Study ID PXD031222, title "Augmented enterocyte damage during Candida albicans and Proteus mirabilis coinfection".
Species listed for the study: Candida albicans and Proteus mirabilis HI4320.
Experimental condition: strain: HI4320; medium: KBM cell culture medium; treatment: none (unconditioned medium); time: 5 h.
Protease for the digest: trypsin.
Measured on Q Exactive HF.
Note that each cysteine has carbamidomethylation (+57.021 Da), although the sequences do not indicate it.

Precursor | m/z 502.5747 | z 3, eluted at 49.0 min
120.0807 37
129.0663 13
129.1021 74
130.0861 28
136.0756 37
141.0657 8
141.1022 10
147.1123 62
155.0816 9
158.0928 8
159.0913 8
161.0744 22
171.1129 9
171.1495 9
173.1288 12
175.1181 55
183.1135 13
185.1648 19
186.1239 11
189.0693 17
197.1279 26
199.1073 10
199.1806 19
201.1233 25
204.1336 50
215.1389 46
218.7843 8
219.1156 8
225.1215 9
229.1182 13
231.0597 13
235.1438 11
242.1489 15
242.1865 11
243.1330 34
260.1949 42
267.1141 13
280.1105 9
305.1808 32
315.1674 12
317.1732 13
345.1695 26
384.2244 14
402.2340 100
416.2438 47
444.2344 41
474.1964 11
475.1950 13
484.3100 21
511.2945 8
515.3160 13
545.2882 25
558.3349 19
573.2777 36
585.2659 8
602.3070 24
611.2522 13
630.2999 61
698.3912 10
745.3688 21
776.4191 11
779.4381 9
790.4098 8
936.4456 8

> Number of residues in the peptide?
Peptide length = 14 residues.

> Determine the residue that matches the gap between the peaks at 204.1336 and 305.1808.
For a gap of 101.0472, the match is threonine (T), with residue mass 101.0477.

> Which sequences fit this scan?
RGMVEGMDDLPTGK
Probability correct: 99%

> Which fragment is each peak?
129.1021 is y1-H2O; 130.0861 is y1-NH3; 147.1123 is y1; 186.1239 is y2-H2O; 204.1336 is y2; 305.1808 is y3; 317.1732 is a3; 345.1695 is b3; 384.2244 is y4-H2O; 402.2340 is y4; 416.2438 is a4; 444.2344 is b4; 515.3160 is y5; 545.2882 is a5; 573.2777 is b5; 602.3070 is a6; 630.2999 is b6; 745.3688 is y7

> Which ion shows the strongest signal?
That peak, m/z 402.2340, is y4: the last 4 residues (PTGK), charge 1+.

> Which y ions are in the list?
y1, y2, y3, y4, y5 and y7.

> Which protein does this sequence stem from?
Elongation factor G (fusA, B4EYV7, Proteus mirabilis), residues 638 to 651.